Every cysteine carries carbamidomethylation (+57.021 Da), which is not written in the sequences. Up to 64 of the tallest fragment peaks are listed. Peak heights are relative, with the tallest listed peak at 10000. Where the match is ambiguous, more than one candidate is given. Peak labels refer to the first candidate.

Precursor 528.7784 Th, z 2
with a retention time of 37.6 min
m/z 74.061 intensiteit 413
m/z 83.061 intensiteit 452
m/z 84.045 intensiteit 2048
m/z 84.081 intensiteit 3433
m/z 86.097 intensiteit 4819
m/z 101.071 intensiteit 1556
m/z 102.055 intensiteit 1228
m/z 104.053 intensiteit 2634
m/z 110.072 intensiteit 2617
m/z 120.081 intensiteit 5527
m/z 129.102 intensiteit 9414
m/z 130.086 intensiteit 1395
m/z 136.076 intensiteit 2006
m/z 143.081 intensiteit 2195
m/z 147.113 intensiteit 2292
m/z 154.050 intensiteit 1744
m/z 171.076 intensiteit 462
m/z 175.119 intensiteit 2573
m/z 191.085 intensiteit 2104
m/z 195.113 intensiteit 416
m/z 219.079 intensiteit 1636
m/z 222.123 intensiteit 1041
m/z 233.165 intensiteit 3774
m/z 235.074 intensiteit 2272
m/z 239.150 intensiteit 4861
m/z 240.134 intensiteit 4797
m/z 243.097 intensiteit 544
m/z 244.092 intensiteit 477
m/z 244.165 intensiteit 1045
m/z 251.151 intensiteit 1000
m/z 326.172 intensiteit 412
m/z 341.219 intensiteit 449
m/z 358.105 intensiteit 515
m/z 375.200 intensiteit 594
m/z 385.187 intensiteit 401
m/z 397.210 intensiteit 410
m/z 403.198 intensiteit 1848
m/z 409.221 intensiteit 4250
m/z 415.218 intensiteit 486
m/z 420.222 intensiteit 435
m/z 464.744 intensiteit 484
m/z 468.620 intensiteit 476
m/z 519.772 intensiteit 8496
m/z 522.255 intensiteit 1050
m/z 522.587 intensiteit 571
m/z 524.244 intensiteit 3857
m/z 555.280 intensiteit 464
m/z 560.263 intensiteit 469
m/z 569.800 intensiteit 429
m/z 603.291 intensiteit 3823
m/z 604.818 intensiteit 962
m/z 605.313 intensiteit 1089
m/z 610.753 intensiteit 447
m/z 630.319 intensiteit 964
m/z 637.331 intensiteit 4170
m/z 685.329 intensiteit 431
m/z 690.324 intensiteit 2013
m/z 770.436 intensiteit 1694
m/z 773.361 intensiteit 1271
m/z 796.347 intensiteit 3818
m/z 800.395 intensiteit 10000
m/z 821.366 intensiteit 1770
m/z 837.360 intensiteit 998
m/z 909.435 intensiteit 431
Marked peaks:
- y6, 800.395
- prec-H2O++, 519.772
- b2-H2O, 239.150
- L/I immonium, 86.097
- b2-NH3, 240.134
- y3, 409.221
- y5, 637.331
- y4, 524.244
- K-NH3 immonium, 84.081
- y1, 175.119
- Q-NH3 immonium, 84.045
- Y immonium, 136.076
- b3-NH3, 403.198
- a1, 101.071
- b5-H2O, 630.319
- y7++, 464.744
- b3, 420.222
Rank 1: QKYLDYAR
Confidence: 0.99
Modifications: none; Elemental formula: C48H73N13O14; Calculated mass: 1055.5400 Da; Mass error: +2.1 ppm; Backbone bonds with an ion: 6 of 7; Source protein: Melanoma-associated antigen D2 (MAGED2, Q9UNF1)

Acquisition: Sample organism: Homo sapiens. Sample conditions: strain: HEK293T; material: cells. The proteins had been digested by trypsin. The method of fragmentation was HCD.